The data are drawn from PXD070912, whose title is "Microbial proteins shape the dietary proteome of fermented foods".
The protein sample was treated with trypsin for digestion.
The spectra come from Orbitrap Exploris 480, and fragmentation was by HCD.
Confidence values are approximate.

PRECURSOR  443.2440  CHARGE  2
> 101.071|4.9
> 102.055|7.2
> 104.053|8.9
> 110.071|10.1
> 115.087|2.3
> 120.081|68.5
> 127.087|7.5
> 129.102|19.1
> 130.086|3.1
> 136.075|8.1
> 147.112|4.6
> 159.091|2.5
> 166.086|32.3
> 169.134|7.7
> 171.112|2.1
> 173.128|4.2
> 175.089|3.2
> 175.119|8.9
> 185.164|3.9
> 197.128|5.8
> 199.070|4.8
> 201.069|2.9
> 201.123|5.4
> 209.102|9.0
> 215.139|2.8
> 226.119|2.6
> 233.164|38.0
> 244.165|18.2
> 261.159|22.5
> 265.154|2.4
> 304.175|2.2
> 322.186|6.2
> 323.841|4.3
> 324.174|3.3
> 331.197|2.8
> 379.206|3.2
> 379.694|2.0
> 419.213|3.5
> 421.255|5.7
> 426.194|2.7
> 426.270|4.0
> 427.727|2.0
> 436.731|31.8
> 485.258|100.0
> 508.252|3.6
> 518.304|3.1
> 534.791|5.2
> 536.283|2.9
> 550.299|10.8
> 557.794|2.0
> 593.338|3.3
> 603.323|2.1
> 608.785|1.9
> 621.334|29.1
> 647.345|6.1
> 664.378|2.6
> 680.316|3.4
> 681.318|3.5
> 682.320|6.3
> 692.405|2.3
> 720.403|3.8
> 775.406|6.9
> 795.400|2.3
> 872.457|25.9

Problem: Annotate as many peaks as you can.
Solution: 102.06: Imm-E, 110.07: Imm-H, 120.08: Imm-F, 166.09: y1, 209.10: b2, 265.15: y2, 304.18: b3-H2O, 322.19: b3, 421.26: b4, 550.30: b5, 593.34: a6, 603.32: b6-H2O, 621.33: b6, 692.41: a7, 720.40: b7

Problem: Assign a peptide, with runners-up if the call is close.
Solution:
1. HAIVEAVF - 99%
Probably co-isolated: FLVPPQESQKR, 3+, precursor 443.58. Ions: 175.12: y1, 261.16: b2, 518.30: y4, 647.35: y5, 775.41: y6, 872.46: y7